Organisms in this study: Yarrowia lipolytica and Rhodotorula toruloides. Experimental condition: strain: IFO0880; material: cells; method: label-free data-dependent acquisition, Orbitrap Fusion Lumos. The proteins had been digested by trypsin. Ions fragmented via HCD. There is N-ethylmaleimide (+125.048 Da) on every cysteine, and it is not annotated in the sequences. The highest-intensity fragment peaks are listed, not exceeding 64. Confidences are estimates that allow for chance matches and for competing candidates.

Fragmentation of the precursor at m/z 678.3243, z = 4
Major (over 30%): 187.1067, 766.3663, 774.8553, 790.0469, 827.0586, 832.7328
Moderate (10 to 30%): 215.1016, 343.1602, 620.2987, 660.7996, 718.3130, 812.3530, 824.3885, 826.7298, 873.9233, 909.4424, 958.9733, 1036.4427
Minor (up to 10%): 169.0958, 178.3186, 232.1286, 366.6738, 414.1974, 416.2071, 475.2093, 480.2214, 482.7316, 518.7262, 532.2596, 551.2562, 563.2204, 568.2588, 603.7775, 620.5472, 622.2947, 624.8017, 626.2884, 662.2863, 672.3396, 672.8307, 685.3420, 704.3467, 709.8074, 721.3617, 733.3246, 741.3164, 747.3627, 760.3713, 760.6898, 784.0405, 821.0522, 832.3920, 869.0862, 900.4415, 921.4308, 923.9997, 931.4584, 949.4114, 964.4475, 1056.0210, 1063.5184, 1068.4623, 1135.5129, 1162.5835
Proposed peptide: DVQAGEGHVAVVLDNAVSHADGSSYGR [near certain, 99%]
Molecular formula: C113H176N36O42
Error: -2.3 ppm
Share of listed intensity explained: 83%
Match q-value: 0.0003
Residues the ladder does not order: D1-V2, G22-Y25, G26-R27
What each peak is: {"790.0469": "y_24 3+", "827.0586": "b_25 3+", "187.1067": "a_2", "766.3663": "y_23 3+", "832.7328": "y_25 3+", "774.8553": "y_15 2+", "718.3130": "y_14 2+", "909.4424": "y_18 2+", "824.3885": "y_16 2+", "1036.4427": "y_10", "660.7996": "y_13 2+", "215.1016": "b_2", "873.9233": "y_17 2+", "343.1602": "b_3", "812.3530": "y_8", "958.9733": "y_19 2+", "475.2093": "y_9 2+", "518.7262": "y_10 2+", "626.2884": "y_6", "1063.5184": "b_11", "741.3164": "y_7", "949.4114": "y_9", "704.3467": "y_21 3+", "414.1974": "b_4", "551.2562": "y_5-H2O", "568.2588": "y_11 2+", "964.4475": "b_10", "624.8017": "y_25 4+", "1162.5835": "b_12", "1135.5129": "y_11", "603.7775": "y_12 2+", "747.3627": "y_22 3+", "1056.0210": "y_21 2+", "900.4415": "y_18-H2O 2+", "685.3420": "y_20 3+", "532.2596": "b_11 2+", "482.7316": "b_10 2+"}